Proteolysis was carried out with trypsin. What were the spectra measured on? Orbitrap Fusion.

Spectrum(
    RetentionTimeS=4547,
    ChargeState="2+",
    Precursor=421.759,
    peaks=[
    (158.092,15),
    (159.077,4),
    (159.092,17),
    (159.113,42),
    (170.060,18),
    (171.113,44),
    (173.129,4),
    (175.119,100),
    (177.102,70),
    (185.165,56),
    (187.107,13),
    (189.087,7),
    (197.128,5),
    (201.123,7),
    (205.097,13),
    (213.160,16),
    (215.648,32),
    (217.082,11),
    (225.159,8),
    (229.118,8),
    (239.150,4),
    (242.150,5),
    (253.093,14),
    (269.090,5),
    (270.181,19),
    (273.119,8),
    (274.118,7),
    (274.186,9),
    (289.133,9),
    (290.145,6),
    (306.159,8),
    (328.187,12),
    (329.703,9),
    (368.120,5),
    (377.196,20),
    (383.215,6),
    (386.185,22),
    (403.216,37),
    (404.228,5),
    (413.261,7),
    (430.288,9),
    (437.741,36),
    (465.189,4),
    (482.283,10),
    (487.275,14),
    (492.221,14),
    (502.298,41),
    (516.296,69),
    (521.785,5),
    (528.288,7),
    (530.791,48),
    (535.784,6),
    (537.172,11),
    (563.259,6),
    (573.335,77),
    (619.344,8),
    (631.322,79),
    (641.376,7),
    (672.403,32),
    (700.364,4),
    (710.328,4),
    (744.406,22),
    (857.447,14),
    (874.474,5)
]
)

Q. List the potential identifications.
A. GLVAVLDR
Assignment confidence: 99%

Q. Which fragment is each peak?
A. 175.119 is y1 +R, 290.145 is y2 +D, 502.298 is y4 +VL, 573.335 is y5 +A, 672.403 is y6 +V, 171.113 is b2 +GL, 270.181 is b3 +V, 158.092 is y1-NH3, 273.119 is y2-NH3, 328.187 is int VLD

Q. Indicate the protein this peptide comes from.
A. Phosphoadenosine phosphosulfate reductase (SPO2652, Q5LQ44, Ruegeria pomeroyi), residues 266 to 273.

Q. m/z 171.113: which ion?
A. m/z 171.113 is assigned as b2, that is, the first 2 residues (GL), charge 1+.

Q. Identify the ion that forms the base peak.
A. The peak at m/z 175.119 is the ion y1, which here means the last residue (R), charge 1+.